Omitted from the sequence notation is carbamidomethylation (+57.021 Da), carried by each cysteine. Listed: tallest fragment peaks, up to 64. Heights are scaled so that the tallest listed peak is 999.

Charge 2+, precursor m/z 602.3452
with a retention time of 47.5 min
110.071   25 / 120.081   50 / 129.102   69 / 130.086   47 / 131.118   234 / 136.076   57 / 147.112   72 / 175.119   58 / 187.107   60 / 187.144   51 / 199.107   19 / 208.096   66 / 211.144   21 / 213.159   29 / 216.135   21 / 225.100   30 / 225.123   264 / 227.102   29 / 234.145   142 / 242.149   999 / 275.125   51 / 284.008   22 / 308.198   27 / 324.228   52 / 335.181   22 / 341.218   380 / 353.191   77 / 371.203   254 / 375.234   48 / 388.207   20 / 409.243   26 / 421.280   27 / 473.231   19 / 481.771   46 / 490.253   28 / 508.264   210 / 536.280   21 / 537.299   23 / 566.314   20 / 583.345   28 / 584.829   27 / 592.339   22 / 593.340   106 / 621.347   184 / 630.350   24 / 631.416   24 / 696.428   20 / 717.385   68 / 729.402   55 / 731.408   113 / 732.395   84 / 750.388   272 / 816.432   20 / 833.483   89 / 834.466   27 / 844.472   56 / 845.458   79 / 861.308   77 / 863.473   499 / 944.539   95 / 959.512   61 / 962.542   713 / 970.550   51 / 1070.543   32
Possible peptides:
* LQVLELHHSK [99%]
Mods: none
Elemental formula: C54H90N16O15
Theoretical neutral mass: 1202.6772 Da
Error: -1.1 ppm
Intensity explained: 75%
Backbone bonds with an ion: 8 of 9
Taxon: Homo sapiens
Fragment ions:
110.071	immonium H
129.102	y1-18
130.086	y1-17
147.112	y1
213.159	internal-VL
216.135	y2-18
225.100	internal-HS
225.123	b2-17
234.145	y2
242.149	b2
275.125	internal-HH
341.218	b3
353.191	y3-18
371.203	y3
388.207	internal-LHH
481.771	y8^2+
490.253	y4-18
508.264	y4
566.314	b5-17
583.345	b5
593.340	p-18^2+
621.347	y5
696.428	b6
750.388	y6
833.483	b7
845.458	y7-18
863.473	y7
944.539	y8-18
962.542	y8
970.550	b8

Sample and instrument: The sample was prepared from Homo sapiens. Fragmentation was done with HCD.